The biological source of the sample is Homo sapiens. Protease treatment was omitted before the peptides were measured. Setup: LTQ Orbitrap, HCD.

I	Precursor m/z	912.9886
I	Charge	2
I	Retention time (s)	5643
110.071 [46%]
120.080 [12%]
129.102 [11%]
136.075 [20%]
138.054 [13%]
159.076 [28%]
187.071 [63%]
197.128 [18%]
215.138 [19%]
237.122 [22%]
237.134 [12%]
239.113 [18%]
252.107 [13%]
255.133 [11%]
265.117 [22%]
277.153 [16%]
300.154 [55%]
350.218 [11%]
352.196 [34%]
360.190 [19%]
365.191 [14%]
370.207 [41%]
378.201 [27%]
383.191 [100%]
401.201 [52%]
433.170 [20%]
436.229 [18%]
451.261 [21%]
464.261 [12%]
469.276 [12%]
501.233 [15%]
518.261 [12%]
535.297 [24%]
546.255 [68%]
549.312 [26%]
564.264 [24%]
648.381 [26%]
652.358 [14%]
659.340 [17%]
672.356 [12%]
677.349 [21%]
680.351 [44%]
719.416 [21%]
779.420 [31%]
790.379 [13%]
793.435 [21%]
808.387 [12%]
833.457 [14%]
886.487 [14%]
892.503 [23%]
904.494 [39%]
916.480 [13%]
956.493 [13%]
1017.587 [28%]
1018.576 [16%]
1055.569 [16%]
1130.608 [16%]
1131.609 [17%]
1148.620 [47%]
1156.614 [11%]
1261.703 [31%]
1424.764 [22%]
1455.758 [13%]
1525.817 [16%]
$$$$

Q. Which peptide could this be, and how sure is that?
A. DALTYLMLANHLVHTL
ID confidence: very strong, 99%

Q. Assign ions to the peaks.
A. 110.071: imm(H), 136.075: imm(Y), 159.076: a2, 187.071: b2, 215.138: y2-H2O, 237.122: internal-TY-CO, 237.134: internal-VH, 239.113: internal-HT, 252.107: internal-NH, 265.117: internal-TY, 277.153: internal-YL, 300.154: b3, 350.218: internal-HLV, 352.196: y3-H2O, 360.190: internal-LTY-H2O, 365.191: internal-NHL, 370.207: y3, 378.201: internal-LTY, 383.191: b4-H2O, 401.201: b4, 436.229: internal-LANH, 451.261: y4-H2O, 464.261: internal-NHLV, 469.276: y4, 546.255: b5-H2O, 564.264: b5, 659.340: b6-H2O, 677.349: b6, 719.416: y6, 790.379: b7-H2O, 808.387: b7, 833.457: y7, 886.487: y8-H2O, 904.494: y8, 1017.587: y9, 1130.608: y10-H2O, 1131.609: y10-H2O isotope, 1148.620: y10, 1261.703: y11, 1424.764: y12, 1455.758: b13, 1525.817: y13

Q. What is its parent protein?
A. 1,4-alpha-glucan-branching enzyme (GBE1, Q04446), residues 388 to 403.